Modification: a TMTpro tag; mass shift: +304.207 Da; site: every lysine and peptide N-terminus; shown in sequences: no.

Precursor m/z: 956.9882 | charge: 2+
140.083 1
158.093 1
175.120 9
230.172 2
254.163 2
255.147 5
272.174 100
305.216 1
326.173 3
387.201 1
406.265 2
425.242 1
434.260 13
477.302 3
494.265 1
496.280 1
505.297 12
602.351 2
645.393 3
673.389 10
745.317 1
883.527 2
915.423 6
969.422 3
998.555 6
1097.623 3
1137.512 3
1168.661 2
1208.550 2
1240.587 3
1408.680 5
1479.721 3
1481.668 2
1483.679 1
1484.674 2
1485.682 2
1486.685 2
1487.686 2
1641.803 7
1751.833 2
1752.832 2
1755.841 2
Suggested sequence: EAPAPLDVAGGEDDPR
Posterior probability: 99%
PTMs: only the fixed ones
Precursor mass error: +6.3 ppm
Bond coverage: 11 of 15
Residues whose order the peaks leave open: P5-L6, G10-D13
Fragment matches: y1-NH3 (158.093), y1 (175.120), y2-H2O (254.163), y2-NH3 (255.147), y2 (272.174), intact tag (305.216), int PLD (326.173), y3 (387.201), a1 (406.265), int PLDV (425.242), b1 (434.260), a2 (477.302), int PAPLD (494.265), int PLDVA (496.280), b2 (505.297), b3 (602.351), a4 (645.393), b4 (673.389), y7 (745.317), b6 (883.527), y9 (915.423), b7 (998.555), b8 (1097.623), b9 (1168.661), y12 (1240.587), y14 (1408.680), y15 (1479.721), b14 (1641.803)

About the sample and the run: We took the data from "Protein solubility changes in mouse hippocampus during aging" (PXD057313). Sample source (organism): Mus musculus. Conditions of this sample: run type: fraction series; material: hippocampus; fraction: 15. Protein cleavage by trypsin. Setup: Orbitrap Exploris 480, HCD.